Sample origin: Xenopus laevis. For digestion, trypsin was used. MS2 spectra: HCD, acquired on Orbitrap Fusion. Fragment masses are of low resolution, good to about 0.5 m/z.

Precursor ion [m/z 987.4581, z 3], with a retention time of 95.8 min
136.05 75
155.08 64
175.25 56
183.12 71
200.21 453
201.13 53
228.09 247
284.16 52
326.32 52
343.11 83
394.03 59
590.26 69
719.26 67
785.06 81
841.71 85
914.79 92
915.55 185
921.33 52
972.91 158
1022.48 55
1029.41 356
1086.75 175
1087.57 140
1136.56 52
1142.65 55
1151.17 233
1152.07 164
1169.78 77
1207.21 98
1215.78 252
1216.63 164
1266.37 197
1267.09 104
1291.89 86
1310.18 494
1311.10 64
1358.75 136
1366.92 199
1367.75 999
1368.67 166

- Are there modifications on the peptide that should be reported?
  Nope.

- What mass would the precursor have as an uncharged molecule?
  It is 2959.352 Da, since (m/z − 1.00728) × 3 gives that value.

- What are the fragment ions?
  175.25 y1 +R, 590.26 y5, 719.26 y6 +E, 921.33 y8 +TT, 1022.48 y9 +T, 785.06 y13 2+, 841.71 y14 2+ +L, 914.79 y15 2+ +F, 972.91 y16 2+ +D, 1029.41 y17 2+ +L, 1086.75 y18 2+ +D, 1151.17 y19 2+ +E, 1215.78 y20 2+ +E, 1266.37 y21 2+ +T, 1366.92 y23 2+ +DS, 228.09 b2 +NL, 343.11 b3 +D, 200.21 a2

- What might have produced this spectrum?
  NLDSTEEDLDFLRDQFTTTEVNMAR - 99%